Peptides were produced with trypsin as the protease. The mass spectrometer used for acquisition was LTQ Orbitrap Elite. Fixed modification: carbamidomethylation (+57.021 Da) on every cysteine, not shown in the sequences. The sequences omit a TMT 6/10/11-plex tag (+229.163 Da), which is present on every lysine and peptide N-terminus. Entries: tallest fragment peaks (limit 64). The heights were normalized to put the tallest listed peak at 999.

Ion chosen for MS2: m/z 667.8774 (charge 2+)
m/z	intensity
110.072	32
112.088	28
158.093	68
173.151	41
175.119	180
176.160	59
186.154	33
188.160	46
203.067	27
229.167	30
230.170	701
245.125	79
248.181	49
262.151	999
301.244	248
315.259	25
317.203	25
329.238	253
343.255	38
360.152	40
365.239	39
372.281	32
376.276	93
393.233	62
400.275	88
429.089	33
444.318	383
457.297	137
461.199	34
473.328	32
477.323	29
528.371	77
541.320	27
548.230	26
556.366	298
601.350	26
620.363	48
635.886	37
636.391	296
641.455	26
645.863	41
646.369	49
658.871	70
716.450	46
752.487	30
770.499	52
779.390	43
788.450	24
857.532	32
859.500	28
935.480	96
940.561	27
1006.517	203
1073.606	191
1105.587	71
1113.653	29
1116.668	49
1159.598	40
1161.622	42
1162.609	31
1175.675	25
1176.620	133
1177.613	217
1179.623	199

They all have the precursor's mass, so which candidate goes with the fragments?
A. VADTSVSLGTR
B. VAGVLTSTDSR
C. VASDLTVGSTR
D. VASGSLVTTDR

Option B. Matches (b and y ions) = 5 for A, 12 for B, 5 for C and 5 for D.

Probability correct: 0.99
Fragment assignments: 112.088 is Imm-R-NH3, 158.093 is y1-NH3, 175.119 is y1, 203.067 is int(DS), 230.170 is whole tag, 245.125 is y2-NH3, 262.151 is y2, 301.244 is a1, 329.238 is b1, 360.152 is y3-NH3, 372.281 is a2, 400.275 is b2, 457.297 is b3, 461.199 is y4-NH3, 528.371 is a4, 548.230 is y5-NH3, 556.366 is b4, 658.871 is precursor-H2O++, 752.487 is b6-H2O, 770.499 is b6, 779.390 is y7, 857.532 is b7, 935.480 is y9, 940.561 is b8-H2O, 1006.517 is y10, 1073.606 is b9